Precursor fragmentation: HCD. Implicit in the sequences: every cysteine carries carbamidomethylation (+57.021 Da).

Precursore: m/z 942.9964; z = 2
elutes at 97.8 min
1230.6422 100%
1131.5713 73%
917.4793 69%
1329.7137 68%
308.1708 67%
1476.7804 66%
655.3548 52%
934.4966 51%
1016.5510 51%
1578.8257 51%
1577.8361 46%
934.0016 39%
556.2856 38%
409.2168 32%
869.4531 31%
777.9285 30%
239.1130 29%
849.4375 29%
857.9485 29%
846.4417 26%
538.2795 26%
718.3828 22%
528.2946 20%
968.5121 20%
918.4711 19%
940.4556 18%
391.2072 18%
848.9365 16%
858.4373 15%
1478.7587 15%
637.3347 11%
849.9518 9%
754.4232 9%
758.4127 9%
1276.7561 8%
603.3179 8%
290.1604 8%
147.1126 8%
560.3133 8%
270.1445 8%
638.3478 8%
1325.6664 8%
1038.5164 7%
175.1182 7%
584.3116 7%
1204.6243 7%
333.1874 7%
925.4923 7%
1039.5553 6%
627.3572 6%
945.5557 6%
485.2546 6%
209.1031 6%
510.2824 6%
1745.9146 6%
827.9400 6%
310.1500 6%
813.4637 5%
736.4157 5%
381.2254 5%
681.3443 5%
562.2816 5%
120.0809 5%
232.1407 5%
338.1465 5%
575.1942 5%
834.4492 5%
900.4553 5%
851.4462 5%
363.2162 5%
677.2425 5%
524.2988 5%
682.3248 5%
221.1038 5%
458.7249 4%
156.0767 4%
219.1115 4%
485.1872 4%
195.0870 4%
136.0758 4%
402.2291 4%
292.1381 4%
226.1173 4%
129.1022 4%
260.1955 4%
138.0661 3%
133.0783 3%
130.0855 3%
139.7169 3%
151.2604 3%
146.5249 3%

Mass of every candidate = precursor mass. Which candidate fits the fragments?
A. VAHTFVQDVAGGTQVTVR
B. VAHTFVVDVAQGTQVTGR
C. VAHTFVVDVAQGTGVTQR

Option B: VAHTFVVDVAQGTQVTGR. Matched b and y ions stand at 10 for A, 24 for B and 22 for C.

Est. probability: 99%
Ions assigned: 175.1182 (y1 +R), 232.1407 (y2 +G), 333.1874 (y3 +T), 560.3133 (y5 +QV), 718.3828 (y7 +GT), 846.4417 (y8 +Q), 917.4793 (y9 +A), 1016.5510 (y10 +V), 1131.5713 (y11 +D), 1230.6422 (y12 +V), 1329.7137 (y13 +V), 1476.7804 (y14 +F), 1577.8361 (y15 +T), 857.9485 (y16^2 +H), 308.1708 (b3 +VAH), 409.2168 (b4 +T), 556.2856 (b5 +F), 655.3548 (b6 +V), 754.4232 (b7 +V), 869.4531 (b8 +D), 968.5121 (b9 +V), 1039.5553 (b10 +A), 584.3116 (b11^2 +Q), 1325.6664 (b13 +GT), 900.4553 (y9-17), 848.9365 (y16-18^2), 849.4375 (y16-17^2), 290.1604 (b3-18), 391.2072 (b4-18), 538.2795 (b5-18), 736.4157 (b7-18), 851.4462 (b8-18), 381.2254 (a4), 528.2946 (a5), 627.3572 (a6), 934.0016 (p-18^2), 934.4966 (p-17^2), 209.1031 (int. AH), 221.1038 (int. HT-18), 239.1130 (int. HT), 292.1381 (int. AHT-18), 310.1500 (int. AHT), 120.0809 (immonium F)